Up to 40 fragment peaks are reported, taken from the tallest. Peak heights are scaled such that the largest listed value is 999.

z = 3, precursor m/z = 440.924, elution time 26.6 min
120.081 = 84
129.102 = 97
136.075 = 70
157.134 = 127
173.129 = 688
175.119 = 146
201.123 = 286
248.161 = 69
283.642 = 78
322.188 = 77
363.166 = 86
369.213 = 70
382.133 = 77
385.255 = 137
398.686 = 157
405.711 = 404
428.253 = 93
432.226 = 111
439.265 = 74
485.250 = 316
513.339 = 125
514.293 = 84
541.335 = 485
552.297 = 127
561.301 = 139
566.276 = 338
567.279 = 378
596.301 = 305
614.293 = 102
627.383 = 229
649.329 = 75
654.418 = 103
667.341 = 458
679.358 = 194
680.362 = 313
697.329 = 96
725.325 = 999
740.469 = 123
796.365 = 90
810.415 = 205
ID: KLEGIIASNFTK
Match confidence: 0.90
Close rivals: none in contention
Modifications: none | Chemical formula: C60H101N15O18 | Share of listed intensity explained: 24% | Cleavages seen: 5 of 11 | Protein: Ribonuclease HII (Celly_0673, F0RBA5) | Protein positions: 417-428 | Protein's organism: Cellulophaga lytica | Observed mass: 1319.750 Da
Annotated peaks: b5 (541.34), y6 (667.34), y5 (596.30), a5 (513.34), b6 (654.42), y1-H2O (129.10), b4 (428.25), int. NFT (363.17), immonium F (120.08), y6-H2O (649.33), y2 (248.16)

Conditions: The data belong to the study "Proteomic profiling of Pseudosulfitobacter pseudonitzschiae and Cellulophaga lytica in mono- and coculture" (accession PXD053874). Organisms in this study: Cellulophaga lytica and Pseudosulfitobacter pseudonitzschiae. Conditions of this sample: material: cells from agar colonies; medium: RMAR agar (1.2% agar). Enzyme used for proteolysis: trypsin. The spectra come from Orbitrap Exploris 480, and fragmentation was by HCD.